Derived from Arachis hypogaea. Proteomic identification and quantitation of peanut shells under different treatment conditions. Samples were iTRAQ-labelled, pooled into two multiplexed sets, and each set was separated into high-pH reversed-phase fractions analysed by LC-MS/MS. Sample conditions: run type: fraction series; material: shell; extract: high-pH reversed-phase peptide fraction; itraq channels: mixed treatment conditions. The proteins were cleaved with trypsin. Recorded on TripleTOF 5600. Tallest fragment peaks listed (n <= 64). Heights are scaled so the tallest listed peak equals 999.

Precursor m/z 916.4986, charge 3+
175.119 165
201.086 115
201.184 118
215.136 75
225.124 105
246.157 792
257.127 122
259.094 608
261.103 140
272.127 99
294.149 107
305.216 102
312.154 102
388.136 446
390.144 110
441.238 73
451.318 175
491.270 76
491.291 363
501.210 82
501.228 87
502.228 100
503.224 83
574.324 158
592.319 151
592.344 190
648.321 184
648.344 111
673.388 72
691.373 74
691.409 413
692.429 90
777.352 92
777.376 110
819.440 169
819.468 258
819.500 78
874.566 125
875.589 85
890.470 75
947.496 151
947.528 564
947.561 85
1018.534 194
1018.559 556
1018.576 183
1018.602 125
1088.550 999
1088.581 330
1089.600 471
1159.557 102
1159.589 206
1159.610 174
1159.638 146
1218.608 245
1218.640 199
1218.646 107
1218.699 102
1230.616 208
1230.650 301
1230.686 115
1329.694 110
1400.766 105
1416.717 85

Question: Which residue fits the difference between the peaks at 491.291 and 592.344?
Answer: The distance between the peaks is 101.053, which fits the residue mass of threonine (T), 101.048.

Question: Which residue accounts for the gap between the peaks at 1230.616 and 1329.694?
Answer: Taking the difference yields 99.078, in agreement with valine (V), residue mass 99.068.

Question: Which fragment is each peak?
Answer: y1+ 175.119, y2+ 246.157, y6+ 648.321, y7+ 777.376, y8+ 890.470, y10+ 1088.550, y11+ 1159.589, y12+ 1230.616, y13+ 1329.694, y14+ 1416.717, b1+ 491.291, b2+ 592.344, b3+ 691.409, b4+ 819.468, b5+ 947.528, b6+ 1018.559, b7+ 1089.600, b8+ 1218.640, b2-H2O+ 574.324, b3-H2O+ 673.388, b10-H2O+ 1400.766, int AE 201.086

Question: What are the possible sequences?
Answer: {"[iTRAQ8plex]-WTVQQAAELSVAAPTIESSLDAR": "firm"}

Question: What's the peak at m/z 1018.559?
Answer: The peak at m/z 1018.559 is assigned to b6+, which represents the first 6 residues (WTVQQA), charge 1+.

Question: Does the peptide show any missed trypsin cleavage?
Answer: No site was missed.